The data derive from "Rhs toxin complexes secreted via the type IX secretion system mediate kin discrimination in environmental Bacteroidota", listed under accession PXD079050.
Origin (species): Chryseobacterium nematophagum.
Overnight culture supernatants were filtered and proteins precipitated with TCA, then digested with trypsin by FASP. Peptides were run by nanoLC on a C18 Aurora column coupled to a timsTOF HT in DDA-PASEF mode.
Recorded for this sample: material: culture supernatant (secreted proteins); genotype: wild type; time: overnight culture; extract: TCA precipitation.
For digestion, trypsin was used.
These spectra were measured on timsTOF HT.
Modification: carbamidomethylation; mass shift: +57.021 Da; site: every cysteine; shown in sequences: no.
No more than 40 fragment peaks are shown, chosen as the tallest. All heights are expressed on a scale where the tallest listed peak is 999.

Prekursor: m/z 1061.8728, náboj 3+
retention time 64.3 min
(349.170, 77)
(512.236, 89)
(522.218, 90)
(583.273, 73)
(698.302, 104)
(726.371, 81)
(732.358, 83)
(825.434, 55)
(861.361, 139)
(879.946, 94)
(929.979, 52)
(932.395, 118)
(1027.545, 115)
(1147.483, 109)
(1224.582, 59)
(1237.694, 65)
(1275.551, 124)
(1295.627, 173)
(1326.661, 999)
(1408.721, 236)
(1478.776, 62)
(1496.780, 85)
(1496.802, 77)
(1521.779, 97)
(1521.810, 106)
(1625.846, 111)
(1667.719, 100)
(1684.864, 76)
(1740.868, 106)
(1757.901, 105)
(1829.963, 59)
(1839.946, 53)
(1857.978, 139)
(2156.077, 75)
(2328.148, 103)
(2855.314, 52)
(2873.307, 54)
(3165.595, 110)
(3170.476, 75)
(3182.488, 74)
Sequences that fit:
* ILVSSPNTNTPITGTFN[Deamidated]VPADAFVSLTDYK (50%)
* ILVSSPNTNTPITGTFNVPADAFVSLTDYK selected as M+1 (10%)
* another sequence or form (40%)
A deamidated peptide is hard to tell from a heavier isotope of the unmodified one.
Neutral mass: 3182.597 Da
Labelled peaks under the best match: y(6) = 726.371 | y(7) = 825.434 | b(10) = 1027.545 | b(12) = 1237.694 | y(12) = 1326.661 | y(13)-NH3 = 1408.721 | b(15)-H2O = 1478.776 | b(15) = 1496.802 | b(16)-H2O = 1625.846 | b(17)-H2O = 1740.868 | a(18) = 1829.963 | b(18)-H2O = 1839.946 | b(18) = 1857.978